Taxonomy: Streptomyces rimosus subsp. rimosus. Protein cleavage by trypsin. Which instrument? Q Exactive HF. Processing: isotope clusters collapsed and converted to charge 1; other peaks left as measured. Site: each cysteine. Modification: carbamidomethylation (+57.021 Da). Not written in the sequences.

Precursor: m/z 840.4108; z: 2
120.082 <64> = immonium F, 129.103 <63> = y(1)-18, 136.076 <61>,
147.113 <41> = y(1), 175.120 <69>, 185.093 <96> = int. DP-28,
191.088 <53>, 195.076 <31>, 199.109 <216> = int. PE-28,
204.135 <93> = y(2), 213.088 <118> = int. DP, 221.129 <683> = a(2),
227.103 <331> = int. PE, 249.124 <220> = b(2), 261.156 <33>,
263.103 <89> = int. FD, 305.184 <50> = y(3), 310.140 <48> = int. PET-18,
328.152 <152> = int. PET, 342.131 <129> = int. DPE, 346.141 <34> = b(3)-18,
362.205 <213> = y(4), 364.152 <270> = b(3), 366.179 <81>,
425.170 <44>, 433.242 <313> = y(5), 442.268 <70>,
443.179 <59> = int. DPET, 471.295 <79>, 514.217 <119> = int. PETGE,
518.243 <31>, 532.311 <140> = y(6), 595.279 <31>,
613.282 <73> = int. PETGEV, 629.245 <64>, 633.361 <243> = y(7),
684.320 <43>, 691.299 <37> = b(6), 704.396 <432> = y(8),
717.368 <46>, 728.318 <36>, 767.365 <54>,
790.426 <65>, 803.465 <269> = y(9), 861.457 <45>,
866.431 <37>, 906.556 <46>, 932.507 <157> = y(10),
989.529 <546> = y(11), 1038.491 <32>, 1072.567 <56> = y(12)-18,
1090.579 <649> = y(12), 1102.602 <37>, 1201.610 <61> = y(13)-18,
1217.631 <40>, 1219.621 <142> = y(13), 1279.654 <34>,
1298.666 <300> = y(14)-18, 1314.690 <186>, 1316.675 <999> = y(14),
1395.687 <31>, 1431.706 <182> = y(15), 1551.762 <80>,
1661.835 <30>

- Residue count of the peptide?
  Number of residues: 17.

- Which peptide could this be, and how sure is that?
  1. TFDPETGEVATVAGTGK	99%

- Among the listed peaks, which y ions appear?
  y1, y2, y3, y4, y5, y6, y7, y8, y9, y10, y11, y12, y13, y14 and y15.